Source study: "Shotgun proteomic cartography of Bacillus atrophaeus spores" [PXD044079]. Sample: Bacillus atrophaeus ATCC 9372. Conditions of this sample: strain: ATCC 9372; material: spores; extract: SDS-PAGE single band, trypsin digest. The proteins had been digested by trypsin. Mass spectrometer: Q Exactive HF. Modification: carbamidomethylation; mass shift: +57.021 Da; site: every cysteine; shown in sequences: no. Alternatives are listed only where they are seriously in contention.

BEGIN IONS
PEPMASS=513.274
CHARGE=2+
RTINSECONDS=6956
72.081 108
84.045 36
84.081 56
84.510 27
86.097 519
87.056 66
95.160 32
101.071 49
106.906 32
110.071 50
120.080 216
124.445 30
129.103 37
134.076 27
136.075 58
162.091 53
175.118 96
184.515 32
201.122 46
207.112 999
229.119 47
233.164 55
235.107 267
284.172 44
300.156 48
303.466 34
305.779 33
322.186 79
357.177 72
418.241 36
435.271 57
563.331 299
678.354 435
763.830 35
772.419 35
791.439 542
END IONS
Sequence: SFLDQLFR - near certain, 99%
Modified residues: none
Calculated monoisotopic mass: 1024.5342 Da
Explained intensity: 81%
From protein: ABC membrane transporter (ATP-binding protein) required for cytochrome bd function (BATR1942_17335, A0ABM5M2H7)
Taxon: Bacillus atrophaeus
Precursor neutral mass: 1024.533 Da
Stretches of unproven order: S1-F2
Fragment matches: immonium Q-NH3 at 84.045 | immonium L/I at 86.097 | immonium Q at 101.071 | immonium F at 120.080 | y1 at 175.118 | int LD-CO at 201.122 | a2 at 207.112 | int LD at 229.119 | b2 at 235.107 | y2 at 322.186 | int LDQ at 357.177 | y3-NH3 at 418.241 | y3 at 435.271 | y4 at 563.331 | y5 at 678.354 | y6 at 791.439